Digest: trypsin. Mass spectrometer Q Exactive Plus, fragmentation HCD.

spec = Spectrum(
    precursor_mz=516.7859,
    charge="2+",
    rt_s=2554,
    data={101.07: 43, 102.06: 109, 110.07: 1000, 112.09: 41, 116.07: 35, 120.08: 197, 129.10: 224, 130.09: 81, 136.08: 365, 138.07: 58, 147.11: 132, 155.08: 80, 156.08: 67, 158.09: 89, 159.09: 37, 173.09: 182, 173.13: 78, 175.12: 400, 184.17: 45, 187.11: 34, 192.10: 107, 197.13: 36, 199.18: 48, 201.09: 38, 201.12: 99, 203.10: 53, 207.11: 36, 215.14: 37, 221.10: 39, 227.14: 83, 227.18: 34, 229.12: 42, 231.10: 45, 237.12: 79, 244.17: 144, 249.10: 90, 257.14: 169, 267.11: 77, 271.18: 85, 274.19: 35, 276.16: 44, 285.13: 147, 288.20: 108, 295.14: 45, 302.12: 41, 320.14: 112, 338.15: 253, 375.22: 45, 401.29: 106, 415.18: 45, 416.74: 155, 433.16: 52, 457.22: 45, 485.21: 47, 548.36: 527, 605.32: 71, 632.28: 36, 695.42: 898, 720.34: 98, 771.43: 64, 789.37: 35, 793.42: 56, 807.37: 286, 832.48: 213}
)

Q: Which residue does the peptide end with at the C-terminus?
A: The residue is arginine (R).

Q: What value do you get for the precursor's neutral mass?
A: Taking the proton mass 1.00728 off the m/z and then multiplying by 2 gives 1031.557 Da.

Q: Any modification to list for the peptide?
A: No, none to report.

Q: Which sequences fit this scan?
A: AEHFFILR - 99%

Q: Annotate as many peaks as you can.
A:
- 102.06: immonium E
- 110.07: immonium H
- 112.09: immonium R-NH3
- 120.08: immonium F
- 158.09: y1-NH3
- 173.09: a2
- 175.12: y1
- 199.18: int IL-CO
- 201.09: b2
- 227.18: int IL
- 249.10: int EH-H2O
- 257.14: int HF-CO
- 267.11: int EH
- 271.18: y2-NH3
- 285.13: int HF
- 288.20: y2
- 295.14: int FF
- 320.14: b3-H2O
- 338.15: b3
- 401.29: y3
- 416.74: y6^2+
- 457.22: a4
- 485.21: b4
- 548.36: y4
- 632.28: b5
- 695.42: y5
- 832.48: y6

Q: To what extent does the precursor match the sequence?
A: Error in ppm: +1.9 (calculated m/z 516.7849).

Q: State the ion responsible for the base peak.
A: The peak at m/z 110.07 is assigned to immonium H, which represents the immonium ion of histidine.